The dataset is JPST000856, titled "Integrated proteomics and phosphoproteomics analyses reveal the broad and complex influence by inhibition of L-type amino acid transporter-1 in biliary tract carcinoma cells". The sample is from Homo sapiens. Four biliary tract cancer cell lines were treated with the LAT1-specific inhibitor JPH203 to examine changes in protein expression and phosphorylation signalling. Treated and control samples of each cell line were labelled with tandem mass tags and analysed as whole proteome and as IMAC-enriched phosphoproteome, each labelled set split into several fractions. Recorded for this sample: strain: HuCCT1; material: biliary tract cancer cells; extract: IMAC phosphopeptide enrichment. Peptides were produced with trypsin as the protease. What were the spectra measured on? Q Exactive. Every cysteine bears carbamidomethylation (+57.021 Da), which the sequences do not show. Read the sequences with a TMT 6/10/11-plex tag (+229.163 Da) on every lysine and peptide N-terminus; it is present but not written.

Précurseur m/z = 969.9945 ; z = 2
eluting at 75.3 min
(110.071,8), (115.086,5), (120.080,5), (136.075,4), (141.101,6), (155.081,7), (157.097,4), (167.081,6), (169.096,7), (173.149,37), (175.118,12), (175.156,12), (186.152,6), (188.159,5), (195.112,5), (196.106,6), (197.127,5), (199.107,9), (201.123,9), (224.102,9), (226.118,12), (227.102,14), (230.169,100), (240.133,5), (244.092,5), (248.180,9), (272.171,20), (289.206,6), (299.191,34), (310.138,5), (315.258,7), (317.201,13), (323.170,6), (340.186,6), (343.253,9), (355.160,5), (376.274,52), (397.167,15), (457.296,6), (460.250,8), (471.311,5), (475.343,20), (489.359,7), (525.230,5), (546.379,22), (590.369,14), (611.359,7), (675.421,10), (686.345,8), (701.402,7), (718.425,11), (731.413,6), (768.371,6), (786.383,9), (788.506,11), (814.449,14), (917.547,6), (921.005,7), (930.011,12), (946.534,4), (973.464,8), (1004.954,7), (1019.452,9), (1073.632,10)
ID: S[Phospho]PQEDGVELEGLK [firm, 99%]
Mods: phosphorylation on S1; Monoisotopic mass: 1937.9753 Da; Precursor mass error: -0.4 ppm; Cleavages seen: 8 of 12; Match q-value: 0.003; Protein: DNA topoisomerase 2-alpha (TOP2A, P11388); Residues: 1247-1259; Species: Homo sapiens; Observed mass: 1937.974 Da; Residues the ladder does not order: P2-D5, G6-V7
Annotated peaks: 230.169 whole tag; 376.274 y1; 546.379 y3; 397.167 b1; 788.506 y5; 1073.632 y8; 675.421 y4; 921.005 p-H3PO4++; 489.359 y2; 768.371 b5-H3PO4; 917.547 y6; 355.160 int. PQE